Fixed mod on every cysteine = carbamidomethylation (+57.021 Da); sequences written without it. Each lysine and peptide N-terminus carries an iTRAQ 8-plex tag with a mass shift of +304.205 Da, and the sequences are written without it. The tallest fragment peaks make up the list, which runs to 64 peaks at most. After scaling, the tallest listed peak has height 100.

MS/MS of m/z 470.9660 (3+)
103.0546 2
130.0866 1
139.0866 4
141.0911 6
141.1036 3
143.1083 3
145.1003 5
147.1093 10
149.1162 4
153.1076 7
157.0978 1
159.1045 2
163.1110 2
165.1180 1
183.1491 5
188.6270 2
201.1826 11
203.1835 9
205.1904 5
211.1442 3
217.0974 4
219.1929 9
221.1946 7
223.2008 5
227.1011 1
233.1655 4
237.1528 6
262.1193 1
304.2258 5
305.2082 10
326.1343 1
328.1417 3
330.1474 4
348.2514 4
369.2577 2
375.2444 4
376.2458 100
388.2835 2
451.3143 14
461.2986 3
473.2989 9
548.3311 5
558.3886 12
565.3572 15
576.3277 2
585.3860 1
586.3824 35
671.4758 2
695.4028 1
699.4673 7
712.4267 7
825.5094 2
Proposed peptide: APILFNK
Probability correct: 50%
Close rivals: APLLFNK, 50%
Leucine and isoleucine cannot be told apart here.
Marked peaks (first sequence): 183.1491: int. PI-CO; 211.1442: int. PI; 262.1193: int. FN; 305.2082: tag ion; 348.2514: a(1); 376.2458: b(1); 451.3143: y(1); 473.2989: b(2); 548.3311: y(2)-NH3; 558.3886: a(3); 565.3572: y(2); 586.3824: b(3); 671.4758: a(4); 695.4028: y(3)-NH3; 699.4673: b(4); 712.4267: y(3); 825.5094: y(4)

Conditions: Organism: Capra hircus. Sample conditions: strain: Anhui white goat; material: ovary; itraq mix: prepubertal and pubertal ovaries. Proteins were proteolysed with trypsin. Mass spectrometer: Q Exactive HF.